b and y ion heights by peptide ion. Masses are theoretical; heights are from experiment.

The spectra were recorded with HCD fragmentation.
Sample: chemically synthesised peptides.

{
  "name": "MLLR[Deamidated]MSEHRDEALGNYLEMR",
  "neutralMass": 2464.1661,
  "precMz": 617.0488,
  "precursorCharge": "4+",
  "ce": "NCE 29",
  "peaks": [[175.119, 1100, "y1"], [245.132, 1100, "b2"], [274.647, 800, "y4^2"], [306.159, 3899, "y2"], [356.178, 300, "y5^2"], [435.202, 9999, "y3"], [548.286, 7299, "y4"], [585.615, 400, "b15^3"], [700.326, 300, "b11^2"], [711.349, 1999, "y5"], [735.845, 2300, "b12^2"], [741.021, 400, "y18^3"], [778.716, 200, "y19^3"], [792.387, 1899, "b13^2"], [820.898, 2500, "b14^2"], [877.919, 8700, "b15^2"], [882.414, 400, "y7"], [959.451, 3000, "b16^2"], [975.943, 400, "y16^2"]]
}

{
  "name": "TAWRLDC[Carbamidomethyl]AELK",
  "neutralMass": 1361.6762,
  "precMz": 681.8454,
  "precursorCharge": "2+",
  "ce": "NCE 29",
  "peaks": [[147.113, 3200, "y1"], [173.092, 600, "b2"], [260.197, 4599, "y2"], [359.171, 100, "b3"], [389.239, 500, "y3"], [452.211, 500, "b7^2"], [460.277, 200, "y4"], [487.729, 600, "b8^2"], [515.273, 200, "b4"], [552.251, 1200, "b9^2"], [595.803, 800, "y9^2"], [620.307, 1899, "y5"], [628.357, 200, "b5"], [735.334, 400, "y6"], [743.383, 2900, "b6"], [848.418, 500, "y7"], [903.414, 700, "b7"], [974.451, 1600, "b8"], [1103.494, 9999, "b9"], [1190.599, 500, "y9"], [1216.578, 3999, "b10"]]
}

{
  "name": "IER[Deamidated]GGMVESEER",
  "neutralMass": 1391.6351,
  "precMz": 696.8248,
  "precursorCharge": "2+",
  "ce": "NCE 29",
  "peaks": [[175.119, 400, "y1"], [243.134, 4499, "b2"], [304.162, 800, "y2"], [400.219, 700, "b3"], [433.204, 200, "y3"], [520.236, 1999, "y4"], [575.761, 1400, "y10^2"], [609.769, 100, "b11^2"], [649.279, 3899, "y5"], [748.347, 3401, "y6"], [879.388, 1100, "y7"], [936.409, 2099, "y8"], [993.431, 9999, "y9"], [1150.516, 1400, "y10"], [1279.558, 200, "y11"]]
}

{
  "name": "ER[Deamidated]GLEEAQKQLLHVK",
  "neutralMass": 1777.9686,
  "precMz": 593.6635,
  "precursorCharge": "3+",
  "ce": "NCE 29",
  "peaks": [[147.113, 300, "y1"], [246.181, 600, "y2"], [287.135, 300, "b2"], [383.240, 700, "y3"], [433.285, 500, "y7^2"], [496.324, 800, "y4"], [497.314, 300, "y8^2"], [532.832, 1100, "y9^2"], [597.354, 2400, "y10^2"], [609.408, 600, "y5"], [661.875, 5898, "y11^2"], [718.417, 800, "y12^2"], [737.467, 700, "y6"], [746.928, 9999, "y13^2"], [816.939, 300, "b14^2"], [865.562, 400, "y7"], [993.620, 200, "y8"]]
}

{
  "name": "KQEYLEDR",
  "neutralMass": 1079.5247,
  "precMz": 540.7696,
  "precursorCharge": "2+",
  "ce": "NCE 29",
  "peaks": [[175.119, 3200, "y1"], [257.161, 800, "b2"], [290.146, 2300, "y2"], [348.172, 200, "y5^2"], [386.203, 900, "b3"], [419.188, 1000, "y3"], [476.722, 400, "y7^2"], [549.267, 300, "b4"], [695.336, 3100, "y5"], [791.393, 400, "b6"], [824.378, 9501, "y6"], [906.420, 900, "b7"], [952.437, 9999, "y7"]]
}

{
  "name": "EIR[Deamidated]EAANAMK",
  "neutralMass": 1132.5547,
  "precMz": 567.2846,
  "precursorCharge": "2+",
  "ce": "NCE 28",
  "peaks": [[147.113, 2199, "y1"], [243.134, 1000, "b2"], [278.153, 1300, "y2"], [349.190, 1000, "y3"], [446.221, 900, "y8^2"], [463.233, 2099, "y4"], [494.232, 1400, "b9^2"], [502.763, 200, "y9^2"], [534.270, 5297, "y5"], [605.308, 8798, "y6"], [734.350, 9999, "y7"], [856.416, 600, "b8"], [891.435, 1899, "y8"]]
}

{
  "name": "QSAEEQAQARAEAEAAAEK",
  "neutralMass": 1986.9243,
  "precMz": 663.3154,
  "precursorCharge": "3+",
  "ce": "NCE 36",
  "peaks": [[147.113, 7699, "y1"], [216.098, 2700, "b2"], [276.155, 5297, "y2"], [287.135, 800, "b3"], [347.193, 5200, "y3"], [416.178, 200, "b4"], [418.230, 3100, "y4"], [489.267, 3000, "y5"], [523.267, 1400, "y10^2"], [545.220, 200, "b5"], [550.260, 200, "b10^2"], [558.786, 3601, "y11^2"], [618.309, 1000, "y6"], [622.815, 3999, "y12^2"], [658.334, 9999, "y13^2"], [689.346, 1400, "y7"], [722.363, 8100, "y14^2"], [786.884, 8500, "y15^2"], [818.389, 200, "y8"], [851.406, 4899, "y16^2"], [886.924, 5497, "y17^2"], [889.426, 1400, "y9"], [921.417, 800, "b18^2"], [930.440, 3200, "y18^2"], [1099.513, 500, "b10"], [1116.564, 300, "y11"], [1244.623, 200, "y12"], [1315.660, 300, "y13"]]
}